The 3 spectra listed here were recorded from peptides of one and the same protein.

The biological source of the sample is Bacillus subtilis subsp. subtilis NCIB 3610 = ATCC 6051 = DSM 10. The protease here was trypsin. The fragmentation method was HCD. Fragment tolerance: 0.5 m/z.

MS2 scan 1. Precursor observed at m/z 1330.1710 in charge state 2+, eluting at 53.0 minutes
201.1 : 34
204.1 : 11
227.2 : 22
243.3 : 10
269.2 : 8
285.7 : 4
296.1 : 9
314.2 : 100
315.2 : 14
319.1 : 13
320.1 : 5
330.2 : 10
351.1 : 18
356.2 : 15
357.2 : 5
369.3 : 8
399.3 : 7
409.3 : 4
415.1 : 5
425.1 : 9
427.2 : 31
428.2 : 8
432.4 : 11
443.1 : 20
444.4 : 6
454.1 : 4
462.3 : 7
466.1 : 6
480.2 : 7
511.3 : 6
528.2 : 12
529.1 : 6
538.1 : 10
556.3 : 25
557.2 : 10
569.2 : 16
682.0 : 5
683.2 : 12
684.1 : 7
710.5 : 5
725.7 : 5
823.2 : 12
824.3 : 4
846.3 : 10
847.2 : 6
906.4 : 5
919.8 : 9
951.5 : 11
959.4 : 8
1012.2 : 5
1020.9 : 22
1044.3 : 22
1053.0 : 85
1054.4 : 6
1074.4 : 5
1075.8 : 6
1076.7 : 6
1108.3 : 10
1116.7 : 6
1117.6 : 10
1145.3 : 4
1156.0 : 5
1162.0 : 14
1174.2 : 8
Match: SIIIEPGITLNEM(ox)ASDIYNHIDGK (confident, 99%)
Explained peaks:
314.2	b(3)
201.1	b(2)
427.2	b(4)
556.3	b(5)
569.2	y(5)
319.1	y(3)
683.2	y(6)
823.2	b(8)
528.2	a(5)
432.4	y(4)
204.1	y(2)
538.1	b(5)-H2O
557.2	b(5) 13C
846.3	y(7)
296.1	b(3)-H2O
428.2	b(4) 13C
959.4	y(8)
399.3	a(4)
847.2	y(7) 13C
1074.4	y(9)
710.5	b(7)
906.4	b(9)-H2O
415.1	y(4)-NH3
409.3	b(4)-H2O
824.3	b(8) 13C

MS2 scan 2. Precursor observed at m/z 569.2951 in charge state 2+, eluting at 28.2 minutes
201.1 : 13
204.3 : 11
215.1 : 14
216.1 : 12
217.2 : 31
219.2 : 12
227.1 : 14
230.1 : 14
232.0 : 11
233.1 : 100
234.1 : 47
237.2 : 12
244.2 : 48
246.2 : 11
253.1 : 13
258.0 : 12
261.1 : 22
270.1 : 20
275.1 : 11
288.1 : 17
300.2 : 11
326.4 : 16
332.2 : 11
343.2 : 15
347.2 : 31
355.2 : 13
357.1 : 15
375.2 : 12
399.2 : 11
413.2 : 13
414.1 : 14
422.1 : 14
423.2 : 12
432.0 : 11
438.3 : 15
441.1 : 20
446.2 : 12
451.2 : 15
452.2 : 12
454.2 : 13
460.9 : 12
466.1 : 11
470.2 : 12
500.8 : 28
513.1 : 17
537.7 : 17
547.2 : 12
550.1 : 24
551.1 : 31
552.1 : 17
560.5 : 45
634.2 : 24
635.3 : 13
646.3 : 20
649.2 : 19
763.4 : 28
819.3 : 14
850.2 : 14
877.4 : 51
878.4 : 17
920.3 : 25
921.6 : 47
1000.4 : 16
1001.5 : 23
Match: M(ox)INESTVLSK (confident, 99%)
Explained peaks:
233.1	a(2)
877.4	y(8)
234.1	y(2)
560.5	precursor-H2O^2+
347.2	y(3)
763.4	y(7)
634.2	y(6)
261.1	b(2)
878.4	y(8) 13C
357.1	b(3)-H2O
547.2	y(5)
375.2	b(3)
446.2	y(4)

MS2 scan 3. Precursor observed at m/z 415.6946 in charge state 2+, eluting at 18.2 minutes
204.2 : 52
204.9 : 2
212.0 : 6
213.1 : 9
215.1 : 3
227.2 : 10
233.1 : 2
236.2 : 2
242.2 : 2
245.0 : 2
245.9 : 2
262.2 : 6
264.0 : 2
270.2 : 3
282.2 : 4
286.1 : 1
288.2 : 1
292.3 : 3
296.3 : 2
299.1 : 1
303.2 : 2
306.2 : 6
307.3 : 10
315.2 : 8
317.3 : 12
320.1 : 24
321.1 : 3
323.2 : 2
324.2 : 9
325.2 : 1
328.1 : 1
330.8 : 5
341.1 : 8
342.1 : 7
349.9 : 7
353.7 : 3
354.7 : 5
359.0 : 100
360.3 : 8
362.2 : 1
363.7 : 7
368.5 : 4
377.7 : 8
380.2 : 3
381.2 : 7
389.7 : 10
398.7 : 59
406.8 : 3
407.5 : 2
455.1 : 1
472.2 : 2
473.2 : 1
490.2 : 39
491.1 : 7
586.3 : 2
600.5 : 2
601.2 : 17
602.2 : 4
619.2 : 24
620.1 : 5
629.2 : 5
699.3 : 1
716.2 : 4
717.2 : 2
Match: NPEMPSR (confident, 99%)
Explained peaks:
359.0	y(3)
490.2	y(4)
619.2	y(5)
601.2	y(5)-H2O
324.2	b(3)-NH3
491.1	y(4) 13C
212.0	b(2)
262.2	y(2)
620.1	y(5) 13C
716.2	y(6)
717.2	y(6) 13C

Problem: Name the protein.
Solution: Uncharacterized protein YxbA (yxbA, P46325).

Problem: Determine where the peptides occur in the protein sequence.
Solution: MINESTVLSK (1-10), NPEMPSR (11-17), SIIIEPGITLNEMASDIYNHIDGK (22-45).

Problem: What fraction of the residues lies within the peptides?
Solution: The sequence coverage is 41 of 89 residues, equal to 46%.